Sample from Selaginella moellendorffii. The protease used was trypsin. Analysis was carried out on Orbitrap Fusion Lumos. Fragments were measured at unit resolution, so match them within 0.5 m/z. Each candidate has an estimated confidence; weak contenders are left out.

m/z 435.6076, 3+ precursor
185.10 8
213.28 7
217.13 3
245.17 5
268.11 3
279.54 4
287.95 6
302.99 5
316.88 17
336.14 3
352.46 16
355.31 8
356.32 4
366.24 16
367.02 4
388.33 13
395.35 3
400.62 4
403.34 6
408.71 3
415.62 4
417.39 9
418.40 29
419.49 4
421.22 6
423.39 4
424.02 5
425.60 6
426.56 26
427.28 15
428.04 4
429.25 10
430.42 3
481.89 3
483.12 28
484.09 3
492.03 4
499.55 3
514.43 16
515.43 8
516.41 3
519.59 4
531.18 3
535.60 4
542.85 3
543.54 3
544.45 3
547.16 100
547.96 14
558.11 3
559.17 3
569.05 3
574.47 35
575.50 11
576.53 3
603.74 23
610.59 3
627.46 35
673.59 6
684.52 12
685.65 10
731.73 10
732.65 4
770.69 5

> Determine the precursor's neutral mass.
Neutral mass = 3 × (m/z − 1.00728) = 1303.801 Da.

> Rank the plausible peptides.
VLKPPPVWLQK, very high, 99%

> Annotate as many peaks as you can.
{"b2+": 213.28, "b6++": 316.88, "b7++": 366.24, "y3+": 388.33, "y8++": 483.12, "b5+": 535.60, "y9++": 547.16, "y4+": 574.47, "y4+ iso1": 575.50, "y10++": 603.74, "y5+": 673.59, "b7+": 731.73, "b7+ iso1": 732.65, "y6+": 770.69}

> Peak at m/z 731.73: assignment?
At m/z 731.73 the ion is b7+, which denotes the first 7 residues (VLKPPPV), charge 1+.

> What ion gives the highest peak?
The m/z 547.16 peak is y9++, meaning the last 9 residues (KPPPVWLQK), charge 2+.